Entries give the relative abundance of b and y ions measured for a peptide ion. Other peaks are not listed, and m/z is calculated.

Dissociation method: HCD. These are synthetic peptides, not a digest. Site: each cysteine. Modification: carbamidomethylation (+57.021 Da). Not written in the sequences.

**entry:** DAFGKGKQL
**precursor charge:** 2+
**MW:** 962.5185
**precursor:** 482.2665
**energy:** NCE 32
Product m/z | Abund [%] | annotation
:-: | :-: | :-:
630.39 | 100 | y6+
389.23 | 79 | y7++
187.07 | 67 | b2+
777.46 | 62 | y7+
704.37 | 35 | b7+
445.28 | 27 | y4+
424.75 | 23 | y8++
416.72 | 21 | b8++
573.37 | 21 | y5+
260.16 | 15 | y2+
132.10 | 13 | y1+
334.14 | 13 | b3+
576.28 | 12 | b6+
315.70 | 10 | y6++
388.26 | 9 | y3+
391.16 | 8 | b4+
832.43 | 6 | b8+
287.19 | 4 | y5++
519.26 | 4 | b5+
848.50 | 1 | y8+

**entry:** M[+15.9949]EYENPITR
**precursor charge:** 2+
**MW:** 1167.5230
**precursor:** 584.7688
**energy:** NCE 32
Product m/z | Abund [%] | annotation
:-: | :-: | :-:
892.45 | 100 | y7+
486.30 | 79 | y4+
729.39 | 74 | y6+
600.35 | 63 | y5+
277.09 | 38 | b2+
440.15 | 31 | b3+
175.12 | 29 | y1+
1021.49 | 22 | y8+
276.17 | 15 | y2+
389.25 | 5 | y3+
569.19 | 5 | b4+
243.66 | 3 | y4++
446.73 | 1 | y7++
683.23 | 1 | b5+

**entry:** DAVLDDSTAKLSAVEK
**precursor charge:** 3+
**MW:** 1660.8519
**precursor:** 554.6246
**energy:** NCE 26
Product m/z | Abund [%] | annotation
:-: | :-: | :-:
688.87 | 100 | y13++
738.40 | 41 | y14++
632.33 | 40 | y12++
187.07 | 21 | b2+
286.14 | 11 | b3+
574.81 | 8 | y11++
517.30 | 4 | y10++
147.11 | 2 | y1+
276.16 | 2 | y2+
533.29 | 2 | y5+
646.38 | 2 | y6+
774.47 | 2 | y7+
845.51 | 2 | y8+
946.56 | 1 | y9+

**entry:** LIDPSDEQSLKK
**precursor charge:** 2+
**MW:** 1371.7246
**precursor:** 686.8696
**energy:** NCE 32
Product m/z | Abund [%] | annotation
:-: | :-: | :-:
516.27 | 100 | y9++
1031.54 | 91 | y9+
1146.56 | 56 | y10+
573.79 | 31 | y10++
227.18 | 28 | b2+
342.20 | 25 | b3+
934.48 | 22 | y8+
732.43 | 13 | y6+
847.45 | 12 | y7+
475.32 | 9 | y4+
147.11 | 8 | y1+
275.21 | 7 | y2+
603.38 | 6 | y5+
467.75 | 5 | y8++
630.33 | 4 | y11++
388.29 | 2 | y3+
1259.65 | 2 | y11+

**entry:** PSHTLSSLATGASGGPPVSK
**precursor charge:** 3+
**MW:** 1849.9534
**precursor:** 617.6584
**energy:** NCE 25
Product m/z | Abund [%] | annotation
:-: | :-: | :-:
728.39 | 100 | y8+
641.36 | 88 | y7+
856.45 | 60 | y10+
894.47 | 49 | b9+
584.34 | 33 | y6+
799.43 | 33 | y9+
957.50 | 32 | y11+
526.77 | 28 | b11++
447.74 | 26 | b9++
498.26 | 26 | b10++
527.32 | 26 | y5+
562.29 | 23 | b12++
479.25 | 19 | y11++
823.43 | 19 | b8+
412.22 | 18 | b8++
234.14 | 17 | y2+
605.81 | 17 | b13++
710.35 | 13 | b7+
995.52 | 12 | b10+
364.70 | 10 | y8++
536.28 | 10 | b5+
623.31 | 10 | b6+
1028.54 | 10 | y12+
809.42 | 8 | b18++
1052.54 | 8 | b11+
147.11 | 4 | y1+
1123.57 | 4 | b12+
355.68 | 3 | b7++
423.20 | 3 | b4+
662.83 | 3 | b15++
428.73 | 2 | y10++
430.27 | 2 | y4+

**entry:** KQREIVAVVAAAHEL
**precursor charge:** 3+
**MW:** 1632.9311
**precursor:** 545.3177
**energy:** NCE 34
Product m/z | Abund [%] | annotation
:-: | :-: | :-:
413.25 | 100 | b7++
611.31 | 97 | y6+
398.20 | 82 | y3+
825.49 | 76 | b7+
462.78 | 75 | b8++
710.38 | 57 | y7+
924.56 | 52 | b8+
377.73 | 44 | b6++
540.28 | 43 | y5+
754.46 | 31 | b6+
469.24 | 30 | y4+
655.39 | 24 | b5+
328.20 | 21 | b5++
809.45 | 18 | y8+
547.84 | 15 | b10++
512.32 | 14 | b9++
583.36 | 13 | b11++
880.49 | 13 | y9+
132.10 | 12 | y1+
542.30 | 10 | b4+
271.66 | 8 | b4++
618.87 | 7 | b12++
355.70 | 4 | y7++
753.43 | 4 | y14++
979.56 | 3 | y10+
1023.63 | 3 | b9+
1236.74 | 3 | b12+
261.14 | 2 | y2+
306.16 | 2 | y6++
687.40 | 2 | b13++
689.40 | 2 | y13++
1094.67 | 2 | b10+
270.64 | 1 | y5++

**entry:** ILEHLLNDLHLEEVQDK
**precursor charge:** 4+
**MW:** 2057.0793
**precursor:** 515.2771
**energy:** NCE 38
Product m/z | Abund [%] | annotation
:-: | :-: | :-:
860.44 | 100 | y7+
262.14 | 89 | y2+
499.25 | 82 | y8++
747.35 | 75 | y6+
493.28 | 58 | b4+
147.11 | 53 | y1+
489.27 | 40 | y4+
997.49 | 40 | y8+
390.20 | 34 | y3+
618.31 | 34 | y5+
726.87 | 34 | y12++
783.41 | 34 | y13++
948.51 | 32 | b8+
227.18 | 29 | b2+
555.79 | 27 | y9++
606.36 | 27 | b5+
568.30 | 25 | y14+++
670.33 | 22 | y11++
613.31 | 11 | y10++
599.83 | 10 | b10++
374.18 | 8 | y6++
1110.58 | 7 | y9+
1225.61 | 7 | y10+
1339.65 | 7 | y11+
851.94 | 5 | y14++
1452.73 | 5 | y12+
611.31 | 4 | y15+++
649.01 | 4 | y16+++

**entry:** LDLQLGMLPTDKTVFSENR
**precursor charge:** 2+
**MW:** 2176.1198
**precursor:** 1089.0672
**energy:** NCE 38
Product m/z | Abund [%] | annotation
:-: | :-: | :-:
1293.64 | 100 | y11+
980.52 | 58 | y8+
229.12 | 41 | b2+
342.20 | 31 | b3+
175.12 | 25 | y1+
289.16 | 22 | y2+
470.26 | 22 | b4+
1406.73 | 19 | y12+
852.42 | 18 | y7+
652.30 | 17 | y5+
751.37 | 17 | y6+
505.24 | 16 | y4+
1594.79 | 15 | y14+
647.33 | 13 | y11++
1196.59 | 12 | y10+
640.37 | 6 | b6+
1095.54 | 4 | y9+
418.20 | 3 | y3+

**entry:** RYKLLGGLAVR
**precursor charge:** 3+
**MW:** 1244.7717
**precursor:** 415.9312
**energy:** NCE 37
Product m/z | Abund [%] | annotation
:-: | :-: | :-:
572.35 | 100 | y6+
448.27 | 41 | b3+
175.12 | 24 | y1+
345.22 | 22 | y3+
685.44 | 20 | y7+
515.33 | 19 | y5+
561.35 | 18 | b4+
281.18 | 13 | b4++
320.17 | 11 | b2+
458.31 | 6 | y4+
274.19 | 5 | y2+
337.72 | 2 | b5++
788.48 | 2 | b7+
798.52 | 2 | y8+

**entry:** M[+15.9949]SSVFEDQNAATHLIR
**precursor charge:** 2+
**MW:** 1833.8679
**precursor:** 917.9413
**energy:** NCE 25
Product m/z | Abund [%] | annotation
:-: | :-: | :-:
1414.71 | 100 | y12+
1267.64 | 84 | y11+
1138.60 | 63 | y10+
1023.57 | 61 | y9+
235.07 | 52 | b2+
639.39 | 47 | y5+
800.91 | 46 | y14++
175.12 | 42 | y1+
895.51 | 42 | y8+
707.86 | 40 | y12++
710.43 | 39 | y6+
538.35 | 32 | y4+
781.47 | 32 | y7+
421.18 | 28 | b4+
401.29 | 27 | y3+
812.31 | 26 | b7+
288.20 | 24 | y2+
757.39 | 19 | y13++
1513.78 | 18 | y13+
844.42 | 17 | y15++
1660.76 | 15 | b15+
1125.45 | 14 | b10+
322.11 | 13 | b3+
568.24 | 12 | b5+
697.29 | 12 | b6+
1297.54 | 12 | b12+
1434.60 | 12 | b13+
1600.81 | 11 | y14+
1547.68 | 8 | b14+
634.32 | 7 | y11++
1054.41 | 7 | b9+